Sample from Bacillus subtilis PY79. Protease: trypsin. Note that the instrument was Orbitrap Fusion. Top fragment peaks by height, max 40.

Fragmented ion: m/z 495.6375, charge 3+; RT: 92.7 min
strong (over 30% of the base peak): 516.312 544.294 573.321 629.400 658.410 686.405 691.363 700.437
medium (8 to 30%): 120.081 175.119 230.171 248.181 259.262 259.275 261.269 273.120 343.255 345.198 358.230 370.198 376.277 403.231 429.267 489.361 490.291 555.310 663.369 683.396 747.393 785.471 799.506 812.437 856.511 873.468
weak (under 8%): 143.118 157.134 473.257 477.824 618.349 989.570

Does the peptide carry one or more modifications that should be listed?
Yes, modified as follows: a TMT 6/10/11-plex tag on the N-terminus.

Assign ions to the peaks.
m/z 175.12: y1
m/z 403.23: y3
m/z 516.31: y4
m/z 629.40: y5
m/z 700.44: y6
m/z 799.51: y7
m/z 358.23: b1
m/z 429.27: b2
m/z 573.32: b4
m/z 686.41: b5
m/z 785.47: b6
m/z 856.51: b7
m/z 273.12: y2-NH3
m/z 555.31: b4-H2O
m/z 658.41: a5
m/z 230.17: cleaved tag

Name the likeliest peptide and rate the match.
1. [TMT6plex]-QASGIVAILLDR, 99%